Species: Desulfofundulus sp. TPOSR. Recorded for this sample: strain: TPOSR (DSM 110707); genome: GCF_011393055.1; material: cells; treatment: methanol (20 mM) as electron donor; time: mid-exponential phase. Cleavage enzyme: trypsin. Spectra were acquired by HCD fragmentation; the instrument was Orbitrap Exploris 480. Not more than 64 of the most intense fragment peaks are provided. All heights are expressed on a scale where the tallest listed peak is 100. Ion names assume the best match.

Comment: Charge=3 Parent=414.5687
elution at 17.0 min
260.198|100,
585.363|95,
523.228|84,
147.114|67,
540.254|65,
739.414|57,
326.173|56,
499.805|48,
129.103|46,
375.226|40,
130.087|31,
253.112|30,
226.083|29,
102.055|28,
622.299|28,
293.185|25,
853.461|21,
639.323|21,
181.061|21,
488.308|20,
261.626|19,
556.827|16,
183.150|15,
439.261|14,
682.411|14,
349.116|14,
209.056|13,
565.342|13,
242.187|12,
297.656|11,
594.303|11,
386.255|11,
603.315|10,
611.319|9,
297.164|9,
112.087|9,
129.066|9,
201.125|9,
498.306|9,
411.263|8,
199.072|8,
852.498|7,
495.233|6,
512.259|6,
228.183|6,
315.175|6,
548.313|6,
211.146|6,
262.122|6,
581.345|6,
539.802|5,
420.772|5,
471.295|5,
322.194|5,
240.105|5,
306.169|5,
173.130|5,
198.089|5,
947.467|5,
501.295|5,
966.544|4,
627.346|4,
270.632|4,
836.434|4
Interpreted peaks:
* 147.114 = y1+
* 260.198 = y2+
* 375.226 = y3+
* 488.308 = y4+
* 585.363 = y5+
* 293.185 = y5++
* 420.772 = y7++
* 471.295 = y8++
* 499.805 = y9++
* 556.827 = y10++
* 129.103 = y1-H2O+
* 130.087 = y1-NH3+
* 242.187 = y2-H2O+
* 548.313 = y10-NH3++
* 226.083 = b2-H2O+
* 540.254 = b5-H2O+
* 270.632 = b5-H2O++
* 639.323 = b6-H2O+
* 102.055 = a1+
* 183.150 = internal PI-CO
* 211.146 = internal PI
* 326.173 = internal PID
* 439.261 = internal PIDL
* 112.087 = imm(R-NH3)
Peptide: ENGTRVPIDLK
Chance of being right: 99%
Mass error: +5.4 ppm
Matched intensity: 60%
Bond coverage: 9 of 10
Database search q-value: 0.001
Precursor neutral mass: 1240.684 Da
Order not shown by the fragments: R5-V6